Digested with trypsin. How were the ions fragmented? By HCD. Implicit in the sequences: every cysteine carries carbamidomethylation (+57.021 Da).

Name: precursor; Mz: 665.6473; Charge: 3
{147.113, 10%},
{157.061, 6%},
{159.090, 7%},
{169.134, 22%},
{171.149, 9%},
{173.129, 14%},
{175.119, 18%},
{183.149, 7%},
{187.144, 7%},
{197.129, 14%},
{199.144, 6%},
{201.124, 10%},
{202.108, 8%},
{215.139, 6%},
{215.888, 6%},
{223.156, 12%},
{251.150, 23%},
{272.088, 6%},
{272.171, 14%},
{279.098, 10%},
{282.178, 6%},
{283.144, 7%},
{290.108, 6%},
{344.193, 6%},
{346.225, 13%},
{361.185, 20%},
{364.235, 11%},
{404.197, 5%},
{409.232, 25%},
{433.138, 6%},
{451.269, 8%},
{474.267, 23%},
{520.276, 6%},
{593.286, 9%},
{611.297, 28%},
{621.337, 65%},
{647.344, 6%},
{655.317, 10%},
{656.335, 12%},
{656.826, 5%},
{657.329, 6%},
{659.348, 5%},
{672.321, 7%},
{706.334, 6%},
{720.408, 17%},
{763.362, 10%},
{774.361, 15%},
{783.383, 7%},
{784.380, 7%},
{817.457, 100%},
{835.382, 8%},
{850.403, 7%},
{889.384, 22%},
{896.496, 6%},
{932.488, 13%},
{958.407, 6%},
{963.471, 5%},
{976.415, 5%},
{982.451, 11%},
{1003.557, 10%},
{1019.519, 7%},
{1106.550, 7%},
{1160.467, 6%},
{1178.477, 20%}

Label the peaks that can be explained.
* 175.12 = y1
* 361.19 = y3
* 474.27 = y4
* 621.34 = y5
* 720.41 = y6
* 817.46 = y7
* 409.23 = y7²⁺
* 932.49 = y8
* 1019.52 = y9
* 1106.55 = y10
* 251.15 = b2
* 364.24 = b3
* 451.27 = b4
* 611.30 = b5
* 774.36 = b6
* 889.38 = b7
* 976.42 = b8
* 1178.48 = b10
* 346.23 = b3-H2O
* 593.29 = b5-H2O
* 958.41 = b8-H2O
* 1160.47 = b10-H2O
* 223.16 = a2
* 169.13 = int. PV-CO
* 173.13 = int. LS-CO
* 197.13 = int. PV
* 201.12 = int. LS
* 279.10 = int. YD

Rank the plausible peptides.
1. HLLSCYDSSDPVFLGER	high, 99%

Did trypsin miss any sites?
There are none.

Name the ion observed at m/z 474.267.
m/z 474.267 corresponds to y4, i.e. the last 4 residues (LGER), charge 1+.

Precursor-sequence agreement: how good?
The m/z should be 665.6474 in theory, so the error is -0.2 ppm.

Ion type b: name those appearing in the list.
b2, b3, b4, b5, b6, b7, b8 and b10.